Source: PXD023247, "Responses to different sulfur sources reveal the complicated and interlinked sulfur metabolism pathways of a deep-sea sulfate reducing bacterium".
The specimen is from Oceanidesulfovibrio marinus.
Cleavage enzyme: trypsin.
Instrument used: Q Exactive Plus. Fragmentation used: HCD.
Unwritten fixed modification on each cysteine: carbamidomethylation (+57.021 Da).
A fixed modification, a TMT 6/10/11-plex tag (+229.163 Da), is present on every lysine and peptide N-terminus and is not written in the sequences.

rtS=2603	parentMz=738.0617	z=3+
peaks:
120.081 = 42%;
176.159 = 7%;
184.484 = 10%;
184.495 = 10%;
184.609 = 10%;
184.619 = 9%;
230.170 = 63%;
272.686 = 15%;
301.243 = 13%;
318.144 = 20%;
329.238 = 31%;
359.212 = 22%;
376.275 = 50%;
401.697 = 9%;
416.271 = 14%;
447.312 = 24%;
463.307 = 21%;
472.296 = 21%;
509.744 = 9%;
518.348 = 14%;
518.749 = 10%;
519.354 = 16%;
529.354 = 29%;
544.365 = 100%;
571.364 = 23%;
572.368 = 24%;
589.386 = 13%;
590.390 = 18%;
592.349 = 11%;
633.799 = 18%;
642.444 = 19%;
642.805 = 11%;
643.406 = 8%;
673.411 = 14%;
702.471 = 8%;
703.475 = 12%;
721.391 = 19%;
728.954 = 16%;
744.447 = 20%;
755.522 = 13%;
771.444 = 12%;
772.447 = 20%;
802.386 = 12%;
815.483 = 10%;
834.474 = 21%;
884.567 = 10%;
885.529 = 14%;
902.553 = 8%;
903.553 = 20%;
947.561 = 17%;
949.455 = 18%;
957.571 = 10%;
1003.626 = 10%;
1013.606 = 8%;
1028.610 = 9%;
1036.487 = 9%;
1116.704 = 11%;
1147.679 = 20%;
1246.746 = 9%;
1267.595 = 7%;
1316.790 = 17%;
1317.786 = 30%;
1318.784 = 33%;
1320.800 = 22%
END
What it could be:
  AGQDNSFSFTLAAEPAK: very strong, 99%
Mods: only the fixed ones | Calculated mass: 2211.1577 Da | Precursor error: +2.5 ppm | Backbone bonds with an ion: 9 of 16 | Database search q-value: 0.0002 | Measured neutral mass: 2211.163 Da | Residues the ladder does not order: A1-S6, F9-L11
Assigned peaks:
imm. F	120.081
tag ion	230.170
y3++	272.686
y1	376.275
y2	447.312
y3	544.365
y4	673.411
y5	744.447
b6	802.386
y6	815.483
b7	949.455
b8	1036.487
Looks chimeric with: ELVAEIAAAK, 2+, precursor 736.96. Ions: b2 472.296, y3 518.348, b3 571.364, y4 589.386, y5 702.471, b5 771.444, y7 902.553